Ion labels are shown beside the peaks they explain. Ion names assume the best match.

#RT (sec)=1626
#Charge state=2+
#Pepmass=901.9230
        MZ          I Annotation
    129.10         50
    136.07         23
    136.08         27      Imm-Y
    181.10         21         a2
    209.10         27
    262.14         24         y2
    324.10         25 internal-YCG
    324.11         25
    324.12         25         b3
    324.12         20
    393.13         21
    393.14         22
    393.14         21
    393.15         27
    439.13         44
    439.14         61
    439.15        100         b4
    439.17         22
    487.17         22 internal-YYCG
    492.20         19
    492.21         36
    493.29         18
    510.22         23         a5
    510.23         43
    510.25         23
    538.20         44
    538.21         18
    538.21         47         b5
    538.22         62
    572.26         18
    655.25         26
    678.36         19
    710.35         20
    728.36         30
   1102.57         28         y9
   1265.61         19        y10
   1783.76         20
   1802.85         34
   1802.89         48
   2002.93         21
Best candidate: [-17.0265]-QPDDVYYCGIKYIKD (confidence 0.90)
Calculated monoisotopic mass: 1801.8233 Da
Precursor error: +4.5 ppm
Intensity explained: 29%
Backbone bonds with an ion: 5 of 14
Source protein: Integral membrane protein 2B (ITM2B, Q9Y287)
Protein positions: 82-96
Observed mass: 1801.831 Da

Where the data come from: Sample source (organism): Homo sapiens. The sample: run type: fraction series; strain: IHW09013; material: HLA-homozygous B lymphoblastoid cells; medium: RPMI with 15% fetal bovine serum and sodium pyruvate; extract: HLA-DQ-bound peptides (SPVL3 antibody affinity eluate); fraction: RP-HPLC fraction 23. Prep note: protease digestion skipped. Acquisition instrument: TripleTOF 5600.